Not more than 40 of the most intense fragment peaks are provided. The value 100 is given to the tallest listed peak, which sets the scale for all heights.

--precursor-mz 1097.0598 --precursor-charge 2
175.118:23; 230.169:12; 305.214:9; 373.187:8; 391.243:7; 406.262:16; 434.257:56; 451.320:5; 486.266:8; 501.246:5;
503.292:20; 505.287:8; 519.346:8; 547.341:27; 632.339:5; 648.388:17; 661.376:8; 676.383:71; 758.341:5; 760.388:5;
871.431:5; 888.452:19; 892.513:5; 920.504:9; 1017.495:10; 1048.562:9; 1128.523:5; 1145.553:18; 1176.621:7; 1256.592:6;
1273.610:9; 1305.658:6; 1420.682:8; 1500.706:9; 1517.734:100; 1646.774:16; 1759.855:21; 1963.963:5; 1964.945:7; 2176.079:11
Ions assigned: 175.118 (y1 +R), 503.292 (y4 +NTI), 632.339 (y5 +E), 760.388 (y6 +Q), 888.452 (y7 +Q), 1017.495 (y8 +E), 1145.553 (y9 +Q), 1273.610 (y10 +Q), 1420.682 (y11 +F), 1517.734 (y12 +P), 1646.774 (y13 +E), 1759.855 (y14 +L), 434.257 (b1 +[TMTpro]-E), 547.341 (b2 +L), 676.383 (b3 +E), 920.504 (b5 +PF), 1048.562 (b6 +Q), 1176.621 (b7 +Q), 1305.658 (b8 +E), 486.266 (y4-NH3), 871.431 (y7-NH3), 1128.523 (y9-NH3), 1256.592 (y10-NH3), 1500.706 (y12-NH3), 406.262 (a1), 519.346 (a2), 648.388 (a3), 892.513 (a5), 373.187 (PFQ internal), 501.246 (PFQQ internal), 758.341 (PFQQEQ internal), 305.214 (whole tag)
Possible identities:
* [TMTpro]-ELEPFQQEQQENTIR - secure
PTMs: a TMTpro tag on the N-terminus
Precursor mass error: +0.7 ppm
Taxon: Mus musculus
Observed mass: 2192.105 Da
Order not shown by the fragments: N12-I14

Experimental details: The sample analysed here came from Mus musculus. Conditions of this sample: strain: C57BL/6J; genotype: wild type; mixed in run: ages 6, 15, 24 and 30 months. The proteins were cleaved with trypsin. Spectrometer: Orbitrap Fusion Lumos.